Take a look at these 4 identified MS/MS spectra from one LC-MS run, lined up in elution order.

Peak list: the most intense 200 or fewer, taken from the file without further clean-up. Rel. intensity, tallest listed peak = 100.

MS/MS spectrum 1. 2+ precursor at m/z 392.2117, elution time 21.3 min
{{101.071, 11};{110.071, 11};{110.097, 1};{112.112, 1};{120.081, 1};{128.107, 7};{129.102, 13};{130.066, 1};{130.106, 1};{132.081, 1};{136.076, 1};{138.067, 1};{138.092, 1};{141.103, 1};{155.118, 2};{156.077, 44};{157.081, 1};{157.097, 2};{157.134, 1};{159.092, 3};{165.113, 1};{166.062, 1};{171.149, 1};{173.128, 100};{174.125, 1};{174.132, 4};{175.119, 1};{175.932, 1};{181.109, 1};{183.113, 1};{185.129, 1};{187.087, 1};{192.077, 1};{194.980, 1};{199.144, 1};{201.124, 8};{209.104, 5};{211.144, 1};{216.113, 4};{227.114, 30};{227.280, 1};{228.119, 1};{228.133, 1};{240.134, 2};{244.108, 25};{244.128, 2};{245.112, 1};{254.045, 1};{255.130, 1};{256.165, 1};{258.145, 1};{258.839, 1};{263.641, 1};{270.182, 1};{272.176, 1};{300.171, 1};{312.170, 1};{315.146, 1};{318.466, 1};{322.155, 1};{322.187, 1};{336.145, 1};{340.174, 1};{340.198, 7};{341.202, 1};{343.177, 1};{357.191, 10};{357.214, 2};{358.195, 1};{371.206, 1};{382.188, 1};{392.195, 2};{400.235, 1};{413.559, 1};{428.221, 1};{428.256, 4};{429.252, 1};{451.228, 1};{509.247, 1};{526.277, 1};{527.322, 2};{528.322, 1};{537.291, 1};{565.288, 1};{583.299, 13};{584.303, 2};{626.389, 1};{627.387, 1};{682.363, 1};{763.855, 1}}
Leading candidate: TVGWIAH
Confidence: almost certain, 99%
Molecular formula: C37H54N10O9; Share of listed intensity explained: 83%; Bonds covered: 6 of 6
Marked peaks: 110.071 -> immonium H, 129.102 -> int(VG-28), 130.106 -> int(VG-28) isotope, 138.067 -> y1-18, 156.077 -> y1, 157.081 -> y1 isotope, 157.097 -> int(VG), 157.134 -> int(IA-28), 159.092 -> immonium W, 173.128 -> a2, 174.132 -> a2 isotope, 183.113 -> b2-18, 185.129 -> int(IA), 201.124 -> b2, 209.104 -> y2-18, 216.113 -> int(GW-28), 227.114 -> y2, 228.119 -> y2 isotope, 240.134 -> b3-18, 244.108 -> int(GW), 245.112 -> int(GW) isotope, 258.145 -> b3, 263.641 -> y4^2, 272.176 -> int(WI-28), 300.171 -> int(WI), 322.187 -> y3-18, 340.198 -> y3, 341.202 -> y3 isotope, 343.177 -> int(VGW), 357.191 -> int(GWI), 358.195 -> int(GWI) isotope, 371.206 -> int(WIA), 526.277 -> y4, 583.299 -> y5, 584.303 -> y5 isotope, 682.363 -> y6

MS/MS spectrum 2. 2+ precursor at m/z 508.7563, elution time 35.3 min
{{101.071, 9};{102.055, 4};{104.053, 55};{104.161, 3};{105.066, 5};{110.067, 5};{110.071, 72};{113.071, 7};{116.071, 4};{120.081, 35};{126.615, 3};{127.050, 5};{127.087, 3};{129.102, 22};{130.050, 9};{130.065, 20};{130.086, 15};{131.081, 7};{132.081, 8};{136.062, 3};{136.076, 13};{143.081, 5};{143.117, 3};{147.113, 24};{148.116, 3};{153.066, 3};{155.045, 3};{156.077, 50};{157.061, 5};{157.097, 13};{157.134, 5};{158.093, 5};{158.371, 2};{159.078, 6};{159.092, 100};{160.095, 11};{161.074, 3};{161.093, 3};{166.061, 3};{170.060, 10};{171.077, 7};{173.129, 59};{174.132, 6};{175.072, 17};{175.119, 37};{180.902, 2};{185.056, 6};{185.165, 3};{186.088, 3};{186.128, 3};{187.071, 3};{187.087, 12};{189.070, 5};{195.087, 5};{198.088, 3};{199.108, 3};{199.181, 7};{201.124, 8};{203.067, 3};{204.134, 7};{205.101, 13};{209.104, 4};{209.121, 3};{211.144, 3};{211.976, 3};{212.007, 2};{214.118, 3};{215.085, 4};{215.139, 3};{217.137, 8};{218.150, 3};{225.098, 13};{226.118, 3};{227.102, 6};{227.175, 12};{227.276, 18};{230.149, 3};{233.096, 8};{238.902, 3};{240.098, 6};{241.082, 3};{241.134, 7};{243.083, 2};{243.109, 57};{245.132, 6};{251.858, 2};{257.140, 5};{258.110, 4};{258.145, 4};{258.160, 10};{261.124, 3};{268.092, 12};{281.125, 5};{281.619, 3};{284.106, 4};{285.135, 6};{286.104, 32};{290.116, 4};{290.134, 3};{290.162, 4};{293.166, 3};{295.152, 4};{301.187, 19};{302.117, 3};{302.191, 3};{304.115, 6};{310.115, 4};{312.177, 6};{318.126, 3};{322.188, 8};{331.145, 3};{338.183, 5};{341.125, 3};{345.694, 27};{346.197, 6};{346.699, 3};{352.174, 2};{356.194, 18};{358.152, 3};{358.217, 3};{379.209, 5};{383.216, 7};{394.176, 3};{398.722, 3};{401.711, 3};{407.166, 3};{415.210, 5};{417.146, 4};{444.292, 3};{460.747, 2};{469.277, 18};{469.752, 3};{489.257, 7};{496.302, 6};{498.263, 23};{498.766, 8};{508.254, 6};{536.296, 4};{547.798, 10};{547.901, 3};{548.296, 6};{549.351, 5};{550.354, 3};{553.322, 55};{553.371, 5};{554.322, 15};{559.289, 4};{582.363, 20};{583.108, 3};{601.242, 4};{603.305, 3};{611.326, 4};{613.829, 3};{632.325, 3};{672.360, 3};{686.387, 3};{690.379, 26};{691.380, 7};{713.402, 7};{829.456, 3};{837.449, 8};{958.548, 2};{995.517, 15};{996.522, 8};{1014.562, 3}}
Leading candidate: DSTMIIISH
Confidence: almost certain, 99%
Molecular formula: C43H73N11O15S; Share of listed intensity explained: 25%; Bonds covered: 7 of 8
Marked peaks: 104.053 -> immonium M, 110.071 -> immonium H, 156.077 -> y1, 175.072 -> a2, 185.056 -> b2-18, 203.067 -> b2, 225.098 -> y2-18, 243.109 -> y2, 286.104 -> b3-18, 304.115 -> b3, 338.183 -> y3-18, 356.194 -> y3, 358.217 -> int(MII), 398.722 -> y7-18^2, 417.146 -> b4-18, 469.277 -> y4, 582.363 -> y5, 713.402 -> y6

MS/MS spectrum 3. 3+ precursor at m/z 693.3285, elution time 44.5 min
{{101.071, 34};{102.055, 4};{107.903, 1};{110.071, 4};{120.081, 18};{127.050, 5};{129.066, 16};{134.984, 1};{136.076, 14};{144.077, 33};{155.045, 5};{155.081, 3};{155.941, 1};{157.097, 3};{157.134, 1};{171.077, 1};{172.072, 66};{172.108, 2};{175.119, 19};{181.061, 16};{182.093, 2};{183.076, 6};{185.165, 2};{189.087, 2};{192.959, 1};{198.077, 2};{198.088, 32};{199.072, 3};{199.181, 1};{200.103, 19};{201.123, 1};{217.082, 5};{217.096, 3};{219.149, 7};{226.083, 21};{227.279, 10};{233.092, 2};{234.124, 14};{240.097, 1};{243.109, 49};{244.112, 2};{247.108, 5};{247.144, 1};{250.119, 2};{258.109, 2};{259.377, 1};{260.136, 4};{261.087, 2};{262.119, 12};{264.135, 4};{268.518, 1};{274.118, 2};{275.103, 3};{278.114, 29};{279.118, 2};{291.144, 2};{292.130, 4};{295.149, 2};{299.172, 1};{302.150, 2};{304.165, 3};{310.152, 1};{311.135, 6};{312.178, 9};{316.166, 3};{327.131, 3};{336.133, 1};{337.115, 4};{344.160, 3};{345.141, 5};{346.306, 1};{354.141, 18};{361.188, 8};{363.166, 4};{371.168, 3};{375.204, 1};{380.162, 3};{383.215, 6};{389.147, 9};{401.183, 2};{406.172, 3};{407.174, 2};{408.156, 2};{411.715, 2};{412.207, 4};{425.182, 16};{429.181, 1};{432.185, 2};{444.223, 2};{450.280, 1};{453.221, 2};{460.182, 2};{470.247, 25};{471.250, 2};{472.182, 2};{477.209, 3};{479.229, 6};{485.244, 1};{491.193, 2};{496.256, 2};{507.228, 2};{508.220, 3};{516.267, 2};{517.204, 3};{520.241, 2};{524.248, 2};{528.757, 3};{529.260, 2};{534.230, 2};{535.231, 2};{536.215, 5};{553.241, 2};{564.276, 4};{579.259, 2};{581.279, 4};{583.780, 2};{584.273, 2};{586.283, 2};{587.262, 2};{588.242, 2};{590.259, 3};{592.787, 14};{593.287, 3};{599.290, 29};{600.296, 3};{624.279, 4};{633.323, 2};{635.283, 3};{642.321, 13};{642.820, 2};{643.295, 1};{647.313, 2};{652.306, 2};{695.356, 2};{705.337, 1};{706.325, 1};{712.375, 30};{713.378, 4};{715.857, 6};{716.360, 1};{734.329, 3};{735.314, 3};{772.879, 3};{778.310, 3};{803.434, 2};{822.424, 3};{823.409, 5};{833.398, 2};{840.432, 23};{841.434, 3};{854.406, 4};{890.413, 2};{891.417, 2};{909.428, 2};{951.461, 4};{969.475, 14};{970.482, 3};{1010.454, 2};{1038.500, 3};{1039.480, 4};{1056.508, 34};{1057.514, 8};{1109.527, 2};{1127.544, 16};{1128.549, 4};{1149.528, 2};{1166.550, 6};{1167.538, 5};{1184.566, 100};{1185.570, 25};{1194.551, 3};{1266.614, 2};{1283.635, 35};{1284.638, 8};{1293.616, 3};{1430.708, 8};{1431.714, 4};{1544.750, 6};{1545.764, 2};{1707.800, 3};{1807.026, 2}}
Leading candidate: (carb)-QAQYNFVGASEQLESAHR
Confidence: highly likely, 85%
Lower-ranked matches: none of these [less likely, 15%]
Molecular formula: C88H132N28O31; Share of listed intensity explained: 80%; Bonds covered: 17 of 17
Marked peaks: 101.071 -> immonium Q, 102.055 -> immonium E, 110.071 -> immonium H, 120.081 -> immonium F, 129.066 -> int(GA), 136.076 -> immonium Y, 144.077 -> a1, 157.097 -> int(VG), 172.072 -> b1, 172.108 -> int(AQ-28), 175.119 -> y1, 189.087 -> int(SE-28), 199.072 -> int(SE-18), 200.103 -> int(AQ), 217.082 -> int(SE), 219.149 -> int(FV-28), 226.083 -> b2-17, 234.124 -> int(NF-28), 240.097 -> int(EQ-18), 243.109 -> b2, 244.112 -> b2 isotope, 247.144 -> int(FV), 250.119 -> int(YN-28), 258.109 -> int(EQ), 262.119 -> int(NF), 264.135 -> int(QY-28), 278.114 -> int(YN), 279.118 -> int(YN) isotope, 291.144 -> y5-18^2, 292.130 -> int(QY), 295.149 -> y2-17, 304.165 -> int(FVG), 312.178 -> y2, 327.131 -> int(SEQ-18), 345.141 -> int(SEQ), 354.141 -> b3-17, 361.188 -> int(NFV), 363.166 -> int(AQY), 371.168 -> b3, 375.204 -> int(FVGA), 383.215 -> y3, 406.172 -> int(QYN), 411.715 -> y7-18^2, 412.207 -> y7-17^2, 425.182 -> int(YNF), 453.221 -> y4-17, 470.247 -> y4, 471.250 -> y4 isotope, 477.209 -> int(AQYN), 485.244 -> y8^2, 517.204 -> b4-17, 520.241 -> y9-17^2, 524.248 -> int(YNFV), 528.757 -> y9^2, 529.260 -> y9^2 isotope, 534.230 -> b4, 553.241 -> int(QYNF), 564.276 -> y10^2, 581.279 -> y5-18, 583.780 -> y11-18^2, 584.273 -> y11-17^2, 592.787 -> y11^2, 593.287 -> y11^2 isotope, 599.290 -> y5, 600.296 -> y5 isotope, 642.321 -> y12^2, 642.820 -> y12^2 isotope, 712.375 -> y6, 713.378 -> y6 isotope, 715.857 -> y13^2, 716.360 -> y13^2 isotope, 772.879 -> y14^2, 778.310 -> b6-17, 822.424 -> y7-18, 823.409 -> y7-17, 840.432 -> y7, 841.434 -> y7 isotope, 854.406 -> y15^2, 909.428 -> y16-18^2, 951.461 -> y8-18, 969.475 -> y8, 970.482 -> y8 isotope, 1038.500 -> y9-18, 1039.480 -> y9-17, 1056.508 -> y9, 1057.514 -> y9 isotope, 1109.527 -> y10-18, 1127.544 -> y10, 1128.549 -> y10 isotope, 1166.550 -> y11-18, 1167.538 -> y11-17, 1184.566 -> y11, 1185.570 -> y11 isotope, 1266.614 -> y12-17, 1283.635 -> y12, 1284.638 -> y12 isotope, 1430.708 -> y13, 1431.714 -> y13 isotope, 1544.750 -> y14, 1545.764 -> y14 isotope, 1707.800 -> y15

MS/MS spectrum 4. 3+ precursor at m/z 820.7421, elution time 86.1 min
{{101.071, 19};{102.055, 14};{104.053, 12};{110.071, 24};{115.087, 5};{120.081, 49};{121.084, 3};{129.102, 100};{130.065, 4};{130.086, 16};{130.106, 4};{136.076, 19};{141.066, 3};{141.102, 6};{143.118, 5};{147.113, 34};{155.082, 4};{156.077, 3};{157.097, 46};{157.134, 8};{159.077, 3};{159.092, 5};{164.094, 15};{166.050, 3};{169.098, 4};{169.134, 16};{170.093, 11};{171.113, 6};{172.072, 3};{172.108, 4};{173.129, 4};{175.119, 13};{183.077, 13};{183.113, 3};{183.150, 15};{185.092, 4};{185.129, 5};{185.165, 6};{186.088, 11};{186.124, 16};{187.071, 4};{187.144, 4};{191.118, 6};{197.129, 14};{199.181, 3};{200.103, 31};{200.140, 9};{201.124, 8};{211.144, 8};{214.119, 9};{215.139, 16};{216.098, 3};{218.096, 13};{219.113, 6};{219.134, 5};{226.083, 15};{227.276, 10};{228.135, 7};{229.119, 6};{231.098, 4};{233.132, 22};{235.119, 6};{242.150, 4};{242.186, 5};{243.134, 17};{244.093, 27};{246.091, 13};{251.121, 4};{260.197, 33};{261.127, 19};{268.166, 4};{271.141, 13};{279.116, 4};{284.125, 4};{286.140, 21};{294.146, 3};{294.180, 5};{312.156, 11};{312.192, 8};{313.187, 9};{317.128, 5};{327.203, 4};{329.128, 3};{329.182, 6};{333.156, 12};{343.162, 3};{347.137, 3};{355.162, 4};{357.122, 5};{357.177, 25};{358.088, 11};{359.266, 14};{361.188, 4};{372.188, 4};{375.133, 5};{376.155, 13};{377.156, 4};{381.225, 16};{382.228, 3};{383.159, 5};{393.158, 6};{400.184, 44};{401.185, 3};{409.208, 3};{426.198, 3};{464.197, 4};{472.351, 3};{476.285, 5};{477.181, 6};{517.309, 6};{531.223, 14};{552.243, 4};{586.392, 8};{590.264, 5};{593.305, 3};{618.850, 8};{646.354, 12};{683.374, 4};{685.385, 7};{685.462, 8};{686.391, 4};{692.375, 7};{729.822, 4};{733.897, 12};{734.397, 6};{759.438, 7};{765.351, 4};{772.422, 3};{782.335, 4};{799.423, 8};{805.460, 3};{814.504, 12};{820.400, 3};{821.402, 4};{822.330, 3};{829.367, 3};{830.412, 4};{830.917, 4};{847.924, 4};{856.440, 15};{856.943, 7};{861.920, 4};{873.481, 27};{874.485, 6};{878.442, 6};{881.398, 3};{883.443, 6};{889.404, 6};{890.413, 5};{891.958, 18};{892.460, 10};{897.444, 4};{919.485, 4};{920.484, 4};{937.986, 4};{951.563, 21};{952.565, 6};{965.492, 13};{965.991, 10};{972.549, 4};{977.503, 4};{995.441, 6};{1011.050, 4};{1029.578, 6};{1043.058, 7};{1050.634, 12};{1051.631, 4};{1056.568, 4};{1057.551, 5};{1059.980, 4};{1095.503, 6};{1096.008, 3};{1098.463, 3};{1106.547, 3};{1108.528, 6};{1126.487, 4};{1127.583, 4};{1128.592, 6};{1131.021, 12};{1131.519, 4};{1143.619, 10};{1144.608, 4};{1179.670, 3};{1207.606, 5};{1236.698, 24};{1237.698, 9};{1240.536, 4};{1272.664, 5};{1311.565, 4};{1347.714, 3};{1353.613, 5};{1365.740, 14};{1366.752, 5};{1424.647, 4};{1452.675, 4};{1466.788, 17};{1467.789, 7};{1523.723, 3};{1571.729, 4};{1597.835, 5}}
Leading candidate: (carb)-LENMFANMTEGEVHEVNIVLK
Confidence: highly likely, 90%
Molecular formula: C106H170N28O35S2; Share of listed intensity explained: 53%; Bonds covered: 20 of 20
Marked peaks: 102.055 -> immonium E, 104.053 -> immonium M, 110.071 -> immonium H, 120.081 -> immonium F, 121.084 -> immonium F isotope, 129.102 -> a1, 130.086 -> y1-17, 130.106 -> a1 isotope, 147.113 -> y1, 157.097 -> b1, 159.077 -> int(EG-28), 186.088 -> int(AN), 186.124 -> int(VN-28), 187.071 -> int(EG), 191.118 -> int(FA-28), 200.140 -> int(NI-28), 201.124 -> int(EV-28), 214.119 -> int(VN), 216.098 -> int(EN-28), 218.096 -> int(NM-28), 219.113 -> int(FA), 226.083 -> int(EN-18), 228.135 -> int(NI), 229.119 -> int(EV), 231.098 -> int(TE), 242.186 -> y2-18, 244.093 -> int(EN), 246.091 -> int(NM), 251.121 -> int(MF-28), 260.197 -> y2, 279.116 -> int(MF), 286.140 -> b2, 317.128 -> int(ANM), 327.203 -> int(VNI), 329.128 -> int(NMT-18), 333.156 -> int(FAN), 343.162 -> int(EVN), 347.137 -> int(NMT), 357.122 -> int(ENM-18), 359.266 -> y3, 372.188 -> a3, 375.133 -> int(ENM), 383.159 -> b3-17, 393.158 -> int(NMF), 400.184 -> b3, 401.185 -> b3 isotope, 464.197 -> int(NMFA), 472.351 -> y4, 476.285 -> y8^2, 517.309 -> y9-17^2, 531.223 -> b4, 586.392 -> y5, 618.850 -> y11^2, 683.374 -> y12^2, 685.462 -> y6, 733.897 -> y13^2, 734.397 -> y13^2 isotope, 799.423 -> y14^2, 814.504 -> y7, 847.924 -> y15-17^2, 856.440 -> y15^2, 856.943 -> y15^2 isotope, 883.443 -> y16-17^2, 891.958 -> y16^2, 892.460 -> y16^2 isotope, 951.563 -> y8, 952.565 -> y8 isotope, 965.492 -> y17^2, 965.991 -> y17^2 isotope, 1050.634 -> y9, 1051.631 -> y9 isotope, 1179.670 -> y10, 1236.698 -> y11, 1237.698 -> y11 isotope, 1365.740 -> y12, 1366.752 -> y12 isotope, 1466.788 -> y13, 1467.789 -> y13 isotope, 1597.835 -> y14

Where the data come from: The sample was digested using trypsin. The method of fragmentation was HCD.